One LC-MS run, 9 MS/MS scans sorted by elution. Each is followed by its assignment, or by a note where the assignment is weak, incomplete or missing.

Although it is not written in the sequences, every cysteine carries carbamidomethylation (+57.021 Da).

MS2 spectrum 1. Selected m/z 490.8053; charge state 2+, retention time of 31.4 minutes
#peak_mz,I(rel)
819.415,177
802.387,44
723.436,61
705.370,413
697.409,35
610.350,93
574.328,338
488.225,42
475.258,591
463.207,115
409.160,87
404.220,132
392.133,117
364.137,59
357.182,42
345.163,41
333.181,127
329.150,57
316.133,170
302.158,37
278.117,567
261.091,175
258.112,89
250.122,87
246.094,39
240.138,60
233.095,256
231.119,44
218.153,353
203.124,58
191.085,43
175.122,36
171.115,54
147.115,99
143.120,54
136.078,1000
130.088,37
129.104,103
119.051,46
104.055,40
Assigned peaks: 147.115 = y1 +K, 218.153 = y2 +A, 697.409 = y7, 171.115 = b2 +AV, 130.088 = y1-NH3, 143.120 = a2
Peptide matches:
  AVLAASIHAK (strong)
Molecular formula: C44H77N13O12 | Calculated mass: 979.5815 Da | Intensity explained: 10% | Bond coverage: 4 of 9 | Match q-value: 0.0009 | Order taken from the database: A1-V2, A4-H8

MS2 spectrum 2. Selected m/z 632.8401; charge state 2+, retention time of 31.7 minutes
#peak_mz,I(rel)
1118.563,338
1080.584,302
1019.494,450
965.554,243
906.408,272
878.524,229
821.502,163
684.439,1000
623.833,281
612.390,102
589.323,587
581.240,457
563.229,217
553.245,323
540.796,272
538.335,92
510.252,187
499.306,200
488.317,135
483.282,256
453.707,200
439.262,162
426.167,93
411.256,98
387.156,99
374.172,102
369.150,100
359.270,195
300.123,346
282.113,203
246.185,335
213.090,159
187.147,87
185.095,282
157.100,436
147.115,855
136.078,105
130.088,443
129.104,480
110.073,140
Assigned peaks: 147.115 = y1 +K, 246.185 = y2 +V, 359.270 = y3 +L, 488.317 = y4 +E, 684.439 = y6 +PV, 821.502 = y7 +H, 411.256 = y7²⁺, 878.524 = y8 +G, 965.554 = y9 +S, 483.282 = y9²⁺, 1080.584 = y10 +D, 540.796 = y10²⁺, 589.323 = y11²⁺ +P, 185.095 = b2 +SP, 300.123 = b3 +D, 387.156 = b4 +S, 581.240 = b6 +GH, 906.408 = b9 +PVE, 453.707 = b9²⁺, 1019.494 = b10 +L, 510.252 = b10²⁺, 1118.563 = b11 +V, 129.104 = y1-H2O, 130.088 = y1-NH3, 282.113 = b3-H2O, 369.150 = b4-H2O, 426.167 = b5-H2O, 563.229 = b6-H2O, 157.100 = a2, 553.245 = a6, 623.833 = precursor-H2O²⁺, 213.090 = int. PD, 439.262 = int. PVEL, 538.335 = int. PVELV, 110.073 = immonium H
Peptide matches:
  SPDSGHPVELVK (very strong)
Molecular formula: C55H89N15O19 | Calculated mass: 1263.6459 Da | Intensity explained: 95% | Bond coverage: 10 of 11 | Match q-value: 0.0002 | Protein match: Methionine--tRNA ligase (metS, A0A1D2KGM5) | Order taken from the database: P7-V8

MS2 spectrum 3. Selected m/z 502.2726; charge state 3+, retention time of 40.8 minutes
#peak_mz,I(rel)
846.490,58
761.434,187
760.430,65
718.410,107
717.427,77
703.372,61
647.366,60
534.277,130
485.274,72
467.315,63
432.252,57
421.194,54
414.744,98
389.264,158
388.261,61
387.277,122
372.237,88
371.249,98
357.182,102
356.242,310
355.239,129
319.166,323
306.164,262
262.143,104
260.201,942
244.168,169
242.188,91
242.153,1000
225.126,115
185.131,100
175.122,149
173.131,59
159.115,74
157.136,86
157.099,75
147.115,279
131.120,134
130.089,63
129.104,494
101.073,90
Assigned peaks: 175.122 = y1 +R, 306.164 = y2 +M, 421.194 = y3 +D, 534.277 = y4 +L, 647.366 = y5 +I, 718.410 = y6 +A, 173.131 = a2, 101.073 = immonium Q
Peptide matches:
  LSDKQSQAILDMR (strong)
Molecular formula: C62H109N19O22S | Calculated mass: 1503.7715 Da | Intensity explained: 13% | Bond coverage: 6 of 12 | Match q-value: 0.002 | Protein match: DNA gyrase subunit A (gyrA, A0A2X0Q2P5) | Order taken from the database: L1-Q7

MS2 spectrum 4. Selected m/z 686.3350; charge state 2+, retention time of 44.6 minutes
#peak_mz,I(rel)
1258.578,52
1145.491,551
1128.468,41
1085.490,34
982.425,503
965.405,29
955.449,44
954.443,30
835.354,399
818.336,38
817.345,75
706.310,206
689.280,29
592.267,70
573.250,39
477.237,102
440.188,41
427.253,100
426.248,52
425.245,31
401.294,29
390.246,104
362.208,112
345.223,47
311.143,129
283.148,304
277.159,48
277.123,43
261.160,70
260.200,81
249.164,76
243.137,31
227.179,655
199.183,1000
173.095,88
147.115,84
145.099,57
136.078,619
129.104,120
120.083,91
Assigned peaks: 147.115 = y1 +K, 261.160 = y2 +N, 362.208 = y3 +T, 477.237 = y4 +D, 592.267 = y5 +D, 706.310 = y6 +N, 835.354 = y7 +E, 982.425 = y8 +F, 1145.491 = y9 +Y, 573.250 = y9²⁺, 1258.578 = y10 +L, 227.179 = b2 +LL, 390.246 = b3 +Y, 129.104 = y1-H2O, 689.280 = y6-NH3, 817.345 = y7-H2O, 818.336 = y7-NH3, 965.405 = y8-NH3, 1128.468 = y9-NH3, 199.183 = a2, 249.164 = int. LY-CO, 277.123 = int. FE, 277.159 = int. LY, 283.148 = int. YF-CO, 311.143 = int. YF, 440.188 = int. YFE, 120.083 = immonium F, 136.078 = immonium Y
Peptide matches:
  LLYFENDDTNK (very strong)
Molecular formula: C61H90N14O22 | Calculated mass: 1370.6354 Da | Intensity explained: 90% | Bond coverage: 10 of 10 | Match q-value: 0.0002 | Order taken from the database: none

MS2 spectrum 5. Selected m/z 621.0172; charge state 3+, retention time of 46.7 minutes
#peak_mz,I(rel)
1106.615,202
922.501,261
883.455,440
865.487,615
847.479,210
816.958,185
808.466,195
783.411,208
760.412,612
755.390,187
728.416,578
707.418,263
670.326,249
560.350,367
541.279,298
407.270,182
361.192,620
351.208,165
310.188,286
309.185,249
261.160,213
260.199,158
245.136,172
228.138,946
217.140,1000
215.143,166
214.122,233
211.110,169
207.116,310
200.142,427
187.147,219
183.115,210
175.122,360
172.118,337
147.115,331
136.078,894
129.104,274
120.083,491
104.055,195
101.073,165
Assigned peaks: 147.115 = y1 +K, 560.350 = y6, 707.418 = y7 +F, 808.466 = y8 +T, 865.487 = y9 +G, 755.390 = b7, 883.455 = b8 +Q, 129.104 = y1-H2O, 200.142 = y2-H2O, 847.479 = y9-H2O, 101.073 = immonium Q, 120.083 = immonium F, 136.078 = immonium Y
Peptide matches:
  YGVQHVAQIGTFGTLAAK (strong)
Molecular formula: C85H133N23O24 | Calculated mass: 1859.9894 Da | Intensity explained: 36% | Bond coverage: 7 of 17 | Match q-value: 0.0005 | Order taken from the database: Y1-A7, G13-A17

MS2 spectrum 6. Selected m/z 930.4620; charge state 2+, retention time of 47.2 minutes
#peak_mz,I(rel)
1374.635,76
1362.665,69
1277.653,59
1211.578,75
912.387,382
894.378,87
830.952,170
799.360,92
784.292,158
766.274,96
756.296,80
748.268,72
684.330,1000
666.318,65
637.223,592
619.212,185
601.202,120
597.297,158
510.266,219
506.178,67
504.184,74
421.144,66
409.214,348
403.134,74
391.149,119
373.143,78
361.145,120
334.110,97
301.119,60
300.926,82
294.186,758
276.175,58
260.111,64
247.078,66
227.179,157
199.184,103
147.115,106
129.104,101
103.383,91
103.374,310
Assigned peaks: 147.115 = y1 +K, 1374.635 = y13, 227.179 = b2 +LI, 199.184 = a2
Peptide matches:
  LIVCYDGDSAGLNATYK (weak)

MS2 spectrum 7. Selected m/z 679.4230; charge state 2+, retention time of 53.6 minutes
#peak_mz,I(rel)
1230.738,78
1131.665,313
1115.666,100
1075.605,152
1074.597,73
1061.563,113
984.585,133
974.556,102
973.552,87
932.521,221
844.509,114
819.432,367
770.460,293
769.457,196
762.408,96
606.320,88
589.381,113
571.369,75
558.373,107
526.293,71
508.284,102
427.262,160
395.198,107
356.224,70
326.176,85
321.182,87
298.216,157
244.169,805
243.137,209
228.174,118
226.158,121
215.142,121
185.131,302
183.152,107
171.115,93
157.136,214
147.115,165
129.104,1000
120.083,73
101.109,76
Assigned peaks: 147.115 = y1 +K, 244.169 = y2 +P, 769.457 = y7, 228.174 = b2 +KV, 589.381 = b5 +FTI, 129.104 = y1-H2O, 226.158 = y2-H2O, 427.262 = y4-NH3, 571.369 = b5-H2O, 101.109 = a1, 326.176 = int. IPD, 526.293 = int. PDISI, 120.083 = immonium F
Peptide matches:
  KVFTIPDISIPK (strong)
Molecular formula: C65H108N14O17 | Calculated mass: 1356.8017 Da | Intensity explained: 43% | Bond coverage: 4 of 11 | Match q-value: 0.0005 | Protein match: Tryptophan--tRNA ligase (trpS, A0A1D2LWH5) | Order taken from the database: K1-V2, F3-I5, P6-I10
Probable co-eluting peptide: AILELGGVADVSSK, 2+, precursor 679.89. Ions: 185.131 = b2, 298.216 = b3, 321.182 = y3, 606.320 = y6, 762.408 = y8, 819.432 = y9, 932.521 = y10, 1061.563 = y11

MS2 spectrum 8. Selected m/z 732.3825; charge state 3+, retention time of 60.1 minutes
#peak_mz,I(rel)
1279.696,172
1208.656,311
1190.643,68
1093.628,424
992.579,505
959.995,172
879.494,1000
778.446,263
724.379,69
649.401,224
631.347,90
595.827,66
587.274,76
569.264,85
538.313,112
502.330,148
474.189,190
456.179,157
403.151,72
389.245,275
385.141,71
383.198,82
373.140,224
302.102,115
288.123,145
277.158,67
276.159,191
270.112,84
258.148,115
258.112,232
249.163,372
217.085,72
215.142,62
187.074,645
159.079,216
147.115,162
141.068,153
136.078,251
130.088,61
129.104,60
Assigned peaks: 147.115 = y1 +K, 276.159 = y2 +E, 389.245 = y3 +L, 959.995 = y17²⁺, 277.158 = b2 +YI, 129.104 = y1-H2O, 130.088 = y1-NH3, 258.148 = y2-H2O, 249.163 = a2, 383.198 = int. GPID, 136.078 = immonium Y
Peptide matches:
  YIGPIDGHDIQSLSYFLEK (weak)

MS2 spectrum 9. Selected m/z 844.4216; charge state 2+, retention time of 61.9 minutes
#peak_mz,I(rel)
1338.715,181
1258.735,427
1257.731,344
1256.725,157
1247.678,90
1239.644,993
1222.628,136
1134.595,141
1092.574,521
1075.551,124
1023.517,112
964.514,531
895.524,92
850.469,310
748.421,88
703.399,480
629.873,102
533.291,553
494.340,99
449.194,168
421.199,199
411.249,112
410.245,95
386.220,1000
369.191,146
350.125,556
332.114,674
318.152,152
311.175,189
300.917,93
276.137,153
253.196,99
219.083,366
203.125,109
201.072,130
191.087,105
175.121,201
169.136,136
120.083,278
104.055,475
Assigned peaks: 175.121 = y1 +R, 386.220 = y3 +PN, 533.291 = y4 +F, 703.399 = y6 +GL, 850.469 = y7 +F, 964.514 = y8 +N, 1092.574 = y9 +Q, 1239.644 = y10 +F, 1338.715 = y11 +V, 219.083 = b2 +MS, 350.125 = b3 +M, 449.194 = b4 +V, 369.191 = y3-NH3, 1075.551 = y9-NH3, 1222.628 = y10-NH3, 201.072 = b2-H2O, 332.114 = b3-H2O, 191.087 = a2, 421.199 = a4, 276.137 = int. FQ, 318.152 = int. SMV, 104.055 = immonium M, 120.083 = immonium F
Peptide matches:
  MSMVFQNFGLFPNR (very strong)
Molecular formula: C77H114N20O19S2 | Calculated mass: 1686.8011 Da | Intensity explained: 77% | Bond coverage: 10 of 13 | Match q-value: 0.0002 | Order taken from the database: M1-S2, G9-L10, P12-N13

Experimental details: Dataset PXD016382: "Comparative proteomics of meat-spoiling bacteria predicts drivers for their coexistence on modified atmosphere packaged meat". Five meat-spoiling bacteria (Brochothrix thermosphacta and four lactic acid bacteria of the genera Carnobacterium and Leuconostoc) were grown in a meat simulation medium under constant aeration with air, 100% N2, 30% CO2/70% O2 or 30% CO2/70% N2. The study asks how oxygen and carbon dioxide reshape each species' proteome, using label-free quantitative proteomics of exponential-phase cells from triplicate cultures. Recorded for this sample: material: bacterial cells; medium: meat simulation medium; time: exponential growth phase. Proteins were cut into peptides with trypsin. Which instrument and fragmentation? Q Exactive HF-X and HCD.